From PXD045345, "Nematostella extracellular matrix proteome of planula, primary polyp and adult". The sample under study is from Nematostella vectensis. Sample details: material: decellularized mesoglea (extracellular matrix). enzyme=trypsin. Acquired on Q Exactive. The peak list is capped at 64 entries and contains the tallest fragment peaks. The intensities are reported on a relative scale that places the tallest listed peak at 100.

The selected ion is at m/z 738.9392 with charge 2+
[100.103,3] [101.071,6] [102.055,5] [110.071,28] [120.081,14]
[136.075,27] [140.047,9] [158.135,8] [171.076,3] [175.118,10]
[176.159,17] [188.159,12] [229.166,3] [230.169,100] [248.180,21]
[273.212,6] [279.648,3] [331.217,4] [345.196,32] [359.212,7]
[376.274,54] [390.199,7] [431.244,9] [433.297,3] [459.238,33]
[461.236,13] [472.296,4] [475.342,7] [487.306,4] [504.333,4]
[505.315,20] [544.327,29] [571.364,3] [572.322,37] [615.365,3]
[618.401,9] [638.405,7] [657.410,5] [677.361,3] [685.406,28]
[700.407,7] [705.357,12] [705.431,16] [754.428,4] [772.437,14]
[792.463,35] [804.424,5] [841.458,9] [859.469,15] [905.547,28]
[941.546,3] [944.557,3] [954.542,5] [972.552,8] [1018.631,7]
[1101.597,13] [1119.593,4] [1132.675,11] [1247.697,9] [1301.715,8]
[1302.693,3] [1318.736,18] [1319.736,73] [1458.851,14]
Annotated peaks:
  102.055 imm(E)
  230.169 whole tag
  345.196 b1
  376.274 y1
  431.244 a2
  459.238 b2
  487.306 y2-H2O
  505.315 y2
  544.327 a3
  572.322 b3
  618.401 y3
  657.410 a4
  685.406 b4
  705.431 y4
  754.428 b5-H2O
  772.437 b5
  792.463 y5
  841.458 b6-H2O
  859.469 b6
  905.547 y6
  944.557 a7
  954.542 b7-H2O
  972.552 b7
  1018.631 y7
  1101.597 b8
  1132.675 y8
Possible sequences:
* (+229.16)-DNILSSIEK(+229.16) (0.99)
Modified residues: a TMT 6/10/11-plex tag on the N-terminus and a TMT 6/10/11-plex tag on K9
Formula: C59[13C]8H115N13[15N]2O21
Share of listed intensity explained: 58%
Source protein: Coatomer subunit epsilon (NEMVEDRAFT_v1g227384, A7SPR7)
Taxon: Nematostella vectensis
Stretches of unproven order: none